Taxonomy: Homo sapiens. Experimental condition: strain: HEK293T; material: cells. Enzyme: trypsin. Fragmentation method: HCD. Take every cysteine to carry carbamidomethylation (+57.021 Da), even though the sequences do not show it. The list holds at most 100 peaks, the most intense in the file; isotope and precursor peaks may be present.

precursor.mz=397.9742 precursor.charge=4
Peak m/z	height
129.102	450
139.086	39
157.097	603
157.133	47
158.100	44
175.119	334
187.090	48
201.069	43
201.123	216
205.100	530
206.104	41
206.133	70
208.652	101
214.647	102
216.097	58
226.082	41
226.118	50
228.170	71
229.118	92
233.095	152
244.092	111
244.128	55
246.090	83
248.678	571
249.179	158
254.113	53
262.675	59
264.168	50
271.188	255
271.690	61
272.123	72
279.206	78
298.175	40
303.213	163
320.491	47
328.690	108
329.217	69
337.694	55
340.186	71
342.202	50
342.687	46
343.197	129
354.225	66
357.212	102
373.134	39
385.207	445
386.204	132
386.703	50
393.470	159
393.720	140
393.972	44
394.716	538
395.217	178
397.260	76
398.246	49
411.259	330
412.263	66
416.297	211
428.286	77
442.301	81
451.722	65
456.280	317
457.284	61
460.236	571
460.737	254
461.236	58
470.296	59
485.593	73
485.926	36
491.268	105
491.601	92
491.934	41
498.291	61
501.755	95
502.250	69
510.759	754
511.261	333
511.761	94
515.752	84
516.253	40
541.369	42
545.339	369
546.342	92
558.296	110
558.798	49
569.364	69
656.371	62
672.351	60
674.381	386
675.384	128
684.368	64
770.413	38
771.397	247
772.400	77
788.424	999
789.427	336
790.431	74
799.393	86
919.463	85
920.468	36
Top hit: VKDLLTMNEELKR
ID confidence: 99%
Other contenders: n/a
PTMs: none
Elemental formula: C68H121N19O22S
Calculated mass: 1587.8654 Da
Error: +1.4 ppm
Bonds covered: 11 of 12
Taxon: Homo sapiens
Order not shown by the fragments: V1-K2
Annotated peaks:
* 175.119 = y1+
* 303.213 = y2+
* 416.297 = y3+
* 208.652 = y3++
* 545.339 = y4+
* 674.381 = y5+
* 337.694 = y5++
* 788.424 = y6+
* 394.716 = y6++
* 919.463 = y7+
* 460.236 = y7++
* 510.759 = y8++
* 228.170 = b2+
* 343.197 = b3+
* 456.280 = b4+
* 569.364 = b5+
* 264.168 = y4-H2O++
* 656.371 = y5-H2O+
* 328.690 = y5-H2O++
* 770.413 = y6-H2O+
* 771.397 = y6-NH3+
* 386.204 = y6-NH3++
* 451.722 = y7-NH3++
* 501.755 = y8-H2O++
* 502.250 = y8-NH3++
* 558.296 = y9-H2O++
* 672.351 = y11-H2O++
* 428.286 = a4+
* 541.369 = a5+
* 393.470 = parent-H2O++++
* 393.720 = parent-NH3++++
* 201.123 = internal-DL-CO
* 205.100 = internal-TM-CO
* 216.097 = internal-NE-CO
* 226.082 = internal-NE-H2O
* 229.118 = internal-DL
* 233.095 = internal-TM
* 244.092 = internal-NE
* 244.128 = internal-KD
* 246.090 = internal-MN
* 342.202 = internal-DLL
* 357.212 = internal-KDL
* 373.134 = internal-NEE
* 470.296 = internal-KDLL
* 206.104 = internal-TM-CO isotope
* 386.703 = y6-NH3++ isotope
* 393.972 = parent-NH3++++ isotope
* 395.217 = y6++ isotope
* 457.284 = b4+ isotope
* 460.737 = y7++ isotope
* 461.236 = y7++ 2nd isotope
* 511.261 = y8++ isotope
* 511.761 = y8++ 2nd isotope
* 546.342 = y4+ isotope
* 558.798 = y9-H2O++ isotope
* 675.384 = y5+ isotope
* 772.400 = y6-NH3+ isotope
* 789.427 = y6+ isotope
* 790.431 = y6+ 2nd isotope
* 920.468 = y7+ isotope